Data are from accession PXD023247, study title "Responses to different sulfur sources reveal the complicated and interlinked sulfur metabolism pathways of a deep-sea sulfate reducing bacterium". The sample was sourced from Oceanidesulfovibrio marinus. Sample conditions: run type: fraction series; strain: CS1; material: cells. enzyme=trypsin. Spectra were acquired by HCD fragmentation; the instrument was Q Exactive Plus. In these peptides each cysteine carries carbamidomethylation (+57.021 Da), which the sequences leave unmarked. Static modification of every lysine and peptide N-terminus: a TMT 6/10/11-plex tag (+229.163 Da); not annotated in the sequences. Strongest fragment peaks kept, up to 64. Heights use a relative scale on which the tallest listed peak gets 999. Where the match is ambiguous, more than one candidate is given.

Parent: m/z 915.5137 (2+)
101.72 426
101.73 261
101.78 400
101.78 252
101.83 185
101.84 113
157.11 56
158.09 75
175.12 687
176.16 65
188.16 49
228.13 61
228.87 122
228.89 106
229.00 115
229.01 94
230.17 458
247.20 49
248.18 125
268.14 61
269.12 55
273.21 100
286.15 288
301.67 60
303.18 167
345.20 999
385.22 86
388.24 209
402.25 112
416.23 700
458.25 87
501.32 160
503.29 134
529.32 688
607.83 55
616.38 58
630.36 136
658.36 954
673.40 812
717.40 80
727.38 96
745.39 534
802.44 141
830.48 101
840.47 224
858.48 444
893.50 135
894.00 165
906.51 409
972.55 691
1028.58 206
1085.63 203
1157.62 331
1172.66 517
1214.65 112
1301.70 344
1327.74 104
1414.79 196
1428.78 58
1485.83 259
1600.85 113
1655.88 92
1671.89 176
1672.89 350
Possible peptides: {"DALESIGLEGLTVQR": "99%"}
Mods: only the fixed ones | Calculated monoisotopic mass: 1829.0097 Da | Error: +1.7 ppm | Share of listed intensity explained: 76% | Backbone bonds with an ion: 13 of 14 | Neutral mass: 1829.013 Da
Labelled peaks: 157.11 y1-H2O, 158.09 y1-NH3, 175.12 y1, 228.13 internal-VQ, 230.17 tag ion, 286.15 y2-NH3, 303.18 y2, 345.20 b1, 385.22 y3-NH3, 388.24 a2, 402.25 y3, 416.23 b2, 501.32 a3, 503.29 y4, 529.32 b3, 616.38 y5, 630.36 a4, 658.36 b4, 673.40 y6, 717.40 a5, 727.38 b5-H2O, 745.39 b5, 802.44 y7, 830.48 a6, 840.47 b6-H2O, 858.48 b6, 906.51 prec-H2O(2+), 972.55 y9, 1028.58 b8, 1085.63 y10, 1157.62 b9, 1172.66 y11, 1214.65 b10, 1301.70 y12, 1327.74 b11, 1414.79 y13, 1428.78 b12, 1485.83 y14